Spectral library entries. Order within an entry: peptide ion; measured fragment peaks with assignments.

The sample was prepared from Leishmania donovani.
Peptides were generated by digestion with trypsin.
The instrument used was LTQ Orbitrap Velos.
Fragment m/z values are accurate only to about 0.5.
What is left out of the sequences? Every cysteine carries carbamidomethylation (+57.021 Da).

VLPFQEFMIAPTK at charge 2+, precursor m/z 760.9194
245.0 18
345.1 65 y3
346.3 12
373.2 8
374.1 11
416.2 65 y4
454.3 9
529.4 11 y5
564.3 12
585.4 9 b5
649.3 18
655.1 100 y11^2+
660.4 20 y6
674.4 15
690.5 10
699.4 9
716.4 8
733.6 10
807.5 27 y7
862.5 12
878.4 11
893.5 29
911.5 8
918.5 9 y8-18
936.5 14 y8
963.5 14
964.5 44 a8
968.5 20
992.6 16 b8
1000.6 9
1042.5 10
1057.6 8
1064.5 34 y9
1104.9 8
1105.6 66 b9
1131.7 10
1176.7 66 b10
1192.5 9
1264.5 10
1308.7 58 y11
Estimated confidence: almost certain